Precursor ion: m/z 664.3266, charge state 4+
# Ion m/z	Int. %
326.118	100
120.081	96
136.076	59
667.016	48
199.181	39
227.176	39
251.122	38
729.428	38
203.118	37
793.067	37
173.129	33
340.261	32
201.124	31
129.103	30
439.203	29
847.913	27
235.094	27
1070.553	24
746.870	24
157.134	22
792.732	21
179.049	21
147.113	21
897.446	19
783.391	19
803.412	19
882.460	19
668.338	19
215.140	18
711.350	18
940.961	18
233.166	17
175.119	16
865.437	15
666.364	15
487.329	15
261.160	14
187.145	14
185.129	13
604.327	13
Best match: FMEFDREAAFGM[Oxidation]HLNIPATTAIR
Certainty: 0.35
Other candidates: FM[Oxidation]EFDREAAFGMHLNIPATTAIR (0.25)
Fragment assignments under the best match: 120.081 = immonium F | 251.122 = a2 | 729.428 = y7 | 793.067 = y21^3+i | 792.732 = y21^3 | 175.119 = y1

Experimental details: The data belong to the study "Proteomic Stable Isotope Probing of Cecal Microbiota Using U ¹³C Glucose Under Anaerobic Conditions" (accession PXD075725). Recorded for this sample: organism: mouse cecal microbiota; treatment: 100% U-13C glucose labelling; medium: deoxygenated M9 medium with 0.3 g/L sodium thioglycolate; setting: anaerobic incubation. Peptides were produced with trypsin as the protease. For these measurements the instrument was Orbitrap Fusion Lumos and fragmentation was done by HCD.